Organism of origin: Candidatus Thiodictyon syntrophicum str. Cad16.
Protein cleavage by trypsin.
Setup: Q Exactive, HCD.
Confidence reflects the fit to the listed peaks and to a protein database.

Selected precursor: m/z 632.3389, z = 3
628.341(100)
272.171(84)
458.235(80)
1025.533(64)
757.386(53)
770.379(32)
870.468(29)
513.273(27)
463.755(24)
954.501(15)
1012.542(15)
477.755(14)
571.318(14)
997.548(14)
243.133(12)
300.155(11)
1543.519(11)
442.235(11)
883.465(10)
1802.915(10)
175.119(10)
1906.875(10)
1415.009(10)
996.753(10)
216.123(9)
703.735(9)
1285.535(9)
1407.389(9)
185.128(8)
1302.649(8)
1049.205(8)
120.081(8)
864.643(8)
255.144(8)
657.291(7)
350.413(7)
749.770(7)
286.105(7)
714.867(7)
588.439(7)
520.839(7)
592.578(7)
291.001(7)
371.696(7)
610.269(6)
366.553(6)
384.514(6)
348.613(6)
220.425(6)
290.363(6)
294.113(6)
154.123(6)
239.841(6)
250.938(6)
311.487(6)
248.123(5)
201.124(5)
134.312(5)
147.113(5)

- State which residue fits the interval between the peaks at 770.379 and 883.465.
  A residue mass of 113.084, that of leucine or isoleucine (L/I), matches the observed gap of 113.086.

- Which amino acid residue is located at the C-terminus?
  That is arginine (R).

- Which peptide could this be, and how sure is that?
  DQREQLLAALEGLGEPR - 0.99

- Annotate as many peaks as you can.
  175.12 (y1), 185.13 (internal LA), 243.13 (internal LE), 255.14 (y2-NH3), 272.17 (y2), 300.16 (internal LEG), 442.24 (b7++), 458.24 (y4), 477.76 (b8++), 513.27 (b9++), 571.32 (y5), 628.34 (y6), 657.29 (b5), 757.39 (y7), 770.38 (b6), 870.47 (y8), 883.47 (b7), 954.50 (b8), 997.55 (a9), 1012.54 (y10), 1025.53 (b9)